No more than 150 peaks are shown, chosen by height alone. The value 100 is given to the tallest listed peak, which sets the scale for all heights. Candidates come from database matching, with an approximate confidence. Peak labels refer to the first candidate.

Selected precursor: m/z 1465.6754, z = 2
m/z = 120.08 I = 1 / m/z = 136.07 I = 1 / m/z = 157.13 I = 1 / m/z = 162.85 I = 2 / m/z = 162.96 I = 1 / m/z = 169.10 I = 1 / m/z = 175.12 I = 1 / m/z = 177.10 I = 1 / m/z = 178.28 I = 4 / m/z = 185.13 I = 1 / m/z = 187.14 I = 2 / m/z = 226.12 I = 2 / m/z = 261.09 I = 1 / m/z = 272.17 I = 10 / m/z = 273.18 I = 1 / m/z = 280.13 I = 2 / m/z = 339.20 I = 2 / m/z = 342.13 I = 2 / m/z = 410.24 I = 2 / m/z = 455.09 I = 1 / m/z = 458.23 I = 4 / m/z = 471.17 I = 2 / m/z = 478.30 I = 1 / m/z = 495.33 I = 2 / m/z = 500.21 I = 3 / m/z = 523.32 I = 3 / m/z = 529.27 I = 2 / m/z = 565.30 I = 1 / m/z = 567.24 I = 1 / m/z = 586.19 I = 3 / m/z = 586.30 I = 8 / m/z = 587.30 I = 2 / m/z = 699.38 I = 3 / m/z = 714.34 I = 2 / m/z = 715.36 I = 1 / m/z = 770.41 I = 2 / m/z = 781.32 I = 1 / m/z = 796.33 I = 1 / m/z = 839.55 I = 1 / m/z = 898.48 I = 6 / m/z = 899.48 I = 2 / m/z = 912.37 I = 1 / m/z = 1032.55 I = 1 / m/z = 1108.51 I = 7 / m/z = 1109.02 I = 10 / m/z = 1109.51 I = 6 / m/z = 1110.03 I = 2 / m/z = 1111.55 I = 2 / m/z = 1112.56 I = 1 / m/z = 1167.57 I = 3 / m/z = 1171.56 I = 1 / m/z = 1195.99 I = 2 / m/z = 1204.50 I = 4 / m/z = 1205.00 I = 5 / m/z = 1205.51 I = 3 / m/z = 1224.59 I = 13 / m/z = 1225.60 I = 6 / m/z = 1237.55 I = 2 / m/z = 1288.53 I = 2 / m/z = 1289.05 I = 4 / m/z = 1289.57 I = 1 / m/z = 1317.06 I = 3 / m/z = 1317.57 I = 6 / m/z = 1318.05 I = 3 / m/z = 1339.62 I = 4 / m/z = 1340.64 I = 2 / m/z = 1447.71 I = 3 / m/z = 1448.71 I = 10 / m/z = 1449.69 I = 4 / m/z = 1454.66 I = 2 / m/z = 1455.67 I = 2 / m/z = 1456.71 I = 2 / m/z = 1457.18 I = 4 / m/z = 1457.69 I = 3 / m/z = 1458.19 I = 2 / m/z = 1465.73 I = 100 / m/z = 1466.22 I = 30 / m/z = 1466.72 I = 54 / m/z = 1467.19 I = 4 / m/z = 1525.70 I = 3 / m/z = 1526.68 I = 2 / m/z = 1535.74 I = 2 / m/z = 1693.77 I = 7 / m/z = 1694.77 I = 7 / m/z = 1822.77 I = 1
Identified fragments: y1 (175.12); y2 (272.17); y4 (458.23); y5 (529.27); y6 (586.30); y7 (699.38); y8 (770.41); y9 (898.48); y12 (1167.57); y13 (1224.59); y14 (1339.62); y15 (1454.66); y16 (1525.70); y18 (1693.77); y24^2+ (1204.50); y27^2+ (1317.06); b2 (185.13); b6 (523.32); b11 (1108.51); b12 (1237.55); y24-17^2+ (1195.99); a2 (157.13); a6 (495.33); int PA (169.10); int GPA (226.12); int LGPA (339.20); int PED (342.13); int PEDE (471.17); y2 isotope (273.18); y6 isotope (587.30); y9 isotope (899.48); b11 isotope (1109.51); y24^2+ isotope (1205.00); y24^2+ 2nd isotope (1205.51); y13 isotope (1225.60); y27^2+ isotope (1317.57); y15 isotope (1455.67); y18 isotope (1694.77)
ID: ALLGPAPEDEDEPAADDGPGDQALGAGEPR [highly likely]
Modified residues: none
Chemical formula: C122H188N34O50
Calculated mass: 2929.3214 Da
Precursor error: +5.1 ppm
Matched intensity: 33%
Backbone bonds with an ion: 18 of 29
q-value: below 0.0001
Species: Mus musculus
Residues the ladder does not order: A1-L2, G4-A6, P7-D11, P13-A14, P19-D21, G27-E28

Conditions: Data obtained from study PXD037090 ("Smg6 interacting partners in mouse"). The sample derives from Mus musculus. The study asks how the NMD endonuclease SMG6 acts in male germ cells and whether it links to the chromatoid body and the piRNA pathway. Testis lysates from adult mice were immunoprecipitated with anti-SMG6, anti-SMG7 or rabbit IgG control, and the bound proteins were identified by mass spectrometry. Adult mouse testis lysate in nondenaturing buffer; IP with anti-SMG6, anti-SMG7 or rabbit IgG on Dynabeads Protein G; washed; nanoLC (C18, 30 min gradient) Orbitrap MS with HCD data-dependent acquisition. Proteolysis was carried out with trypsin. Run on LTQ Orbitrap Elite, fragmented with HCD.